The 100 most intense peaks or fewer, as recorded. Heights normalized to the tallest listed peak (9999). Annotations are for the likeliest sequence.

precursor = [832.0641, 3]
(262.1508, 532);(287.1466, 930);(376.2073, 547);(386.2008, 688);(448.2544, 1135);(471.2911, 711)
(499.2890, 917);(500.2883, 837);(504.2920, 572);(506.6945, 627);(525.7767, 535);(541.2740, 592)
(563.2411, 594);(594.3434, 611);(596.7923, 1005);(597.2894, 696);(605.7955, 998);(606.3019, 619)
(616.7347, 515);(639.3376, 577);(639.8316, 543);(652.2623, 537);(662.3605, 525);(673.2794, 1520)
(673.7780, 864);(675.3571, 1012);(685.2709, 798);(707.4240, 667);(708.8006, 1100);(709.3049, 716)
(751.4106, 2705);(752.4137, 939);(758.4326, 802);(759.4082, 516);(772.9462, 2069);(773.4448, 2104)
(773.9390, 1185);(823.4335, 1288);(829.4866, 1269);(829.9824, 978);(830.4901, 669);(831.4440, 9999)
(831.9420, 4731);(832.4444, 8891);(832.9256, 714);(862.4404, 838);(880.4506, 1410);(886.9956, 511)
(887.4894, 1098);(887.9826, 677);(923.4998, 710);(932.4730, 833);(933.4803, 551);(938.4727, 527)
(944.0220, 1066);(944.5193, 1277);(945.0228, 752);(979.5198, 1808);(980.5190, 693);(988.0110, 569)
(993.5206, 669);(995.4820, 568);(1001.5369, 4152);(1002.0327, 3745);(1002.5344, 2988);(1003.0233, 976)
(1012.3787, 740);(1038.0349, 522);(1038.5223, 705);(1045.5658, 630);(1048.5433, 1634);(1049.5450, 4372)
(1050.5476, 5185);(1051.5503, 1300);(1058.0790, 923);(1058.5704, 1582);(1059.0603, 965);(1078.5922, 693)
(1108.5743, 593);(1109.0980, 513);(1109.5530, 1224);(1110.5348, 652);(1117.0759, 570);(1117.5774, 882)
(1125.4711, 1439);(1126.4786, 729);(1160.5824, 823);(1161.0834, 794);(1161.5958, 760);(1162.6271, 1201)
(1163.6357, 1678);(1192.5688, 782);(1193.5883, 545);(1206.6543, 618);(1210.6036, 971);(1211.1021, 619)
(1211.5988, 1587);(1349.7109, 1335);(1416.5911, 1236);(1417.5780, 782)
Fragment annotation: y6 541.2740, y8 751.4106, y8++ 376.2073, y9 880.4506, y10 979.5198, y11 1078.5922, y13 1206.6543, b6 685.2709, b9 1012.3787, b9++ 506.6945, b10 1125.4711, b10++ 563.2411, b12++ 673.2794, b13 1416.5911, b13++ 708.8006, y9-H2O 862.4404, internal PLGHV 504.2920, b12++ 13C 673.7780, b13++ 13C 709.3049, y8 13C 752.4137, y10 13C 980.5190, b10 13C 1126.4786
Top candidate: MMGHDLPDDLYGAVVEPLGHVSAA (prob. 90%)
Modified residues: none | Molecular formula: C109H168N28O35S2 | Calculated monoisotopic mass: 2493.1668 Da | Mass error: +1.5 ppm | Backbone bonds with an ion: 10 of 23 | Source protein: histidine kinase (MXAN_0612, Q1DEP3) | Protein positions: 182-205 | Termini: one end was not made by the enzyme | Order not fixed by the main ion series: M1-L6, P7-D9, P17-L18, G19-A24

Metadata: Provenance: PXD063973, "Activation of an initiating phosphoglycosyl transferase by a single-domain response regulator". Material from Myxococcus xanthus DK 1622 was analysed. Sample details: strain: DK1622 background; material: cells. Digestion of the proteins employed trypsin. How were the spectra acquired? On Orbitrap Exploris 480, using HCD.